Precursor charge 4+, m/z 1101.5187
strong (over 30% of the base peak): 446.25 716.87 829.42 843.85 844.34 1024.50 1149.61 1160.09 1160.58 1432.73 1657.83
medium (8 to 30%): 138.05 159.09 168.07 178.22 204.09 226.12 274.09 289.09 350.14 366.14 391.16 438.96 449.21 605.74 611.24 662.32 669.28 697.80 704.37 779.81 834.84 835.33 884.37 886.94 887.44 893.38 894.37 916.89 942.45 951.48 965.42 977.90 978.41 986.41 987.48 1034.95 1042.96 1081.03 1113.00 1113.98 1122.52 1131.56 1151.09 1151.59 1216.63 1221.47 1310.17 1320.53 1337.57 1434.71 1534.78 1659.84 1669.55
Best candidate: QC[Carbamidomethyl]FSSC[Carbamidomethyl]HMSLVGYEVWLGTLFQDPQPGEPDLQHIPMAK
Match confidence: probable, 90%
Other candidates: none
Mods: carbamidomethylation on C2 and carbamidomethylation on C6; Elemental formula: C196H292N50O58S4; Precursor mass error: +3.1 ppm; Cleavages seen: 15 of 37; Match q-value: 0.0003; Residues whose order the peaks leave open: Q1-C2, F3-V11, Y13-E14, F21-Q22, P24-Q25, P26-E28, P29-I34, P35-K38
Fragment ions: 159.09 (Imm-W), 226.12 (int. PQ), 289.09 (b(2)), 350.14 (int. GYE), 391.16 (int. FQD), 446.25 (y(4)), 449.21 (int. VGYE), 611.24 (b(10)-NH3++), 669.28 (b(11)++), 697.80 (b(12)++), 716.87 (y(13)++), 829.42 (y(15)++), 834.84 (b(14)-H2O++), 835.33 (b(14)-NH3++), 843.85 (b(14)++), 884.37 (b(15)-H2O++), 886.94 (y(16)++), 893.38 (b(15)++), 942.45 (y(17)-NH3++), 977.90 (b(16)-NH3++), 986.41 (b(16)++), 1024.50 (y(18)++), 1042.96 (b(17)++), 1081.03 (y(19)++), 1113.00 (b(19)-H2O++), 1131.56 (y(20)++), 1149.61 (y(10)), 1151.09 (y(21)-H2O++), 1151.59 (y(21)-H2O++ M+1), 1160.09 (y(21)++), 1160.58 (y(21)++ M+1), 1216.63 (y(22)++), 1221.47 (b(10)-NH3), 1320.53 (b(11)-NH3), 1337.57 (b(11)), 1432.73 (y(13)), 1657.83 (y(15))

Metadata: Proteins were proteolysed with trypsin. Instrument: Orbitrap Fusion Lumos (fragmentation by HCD).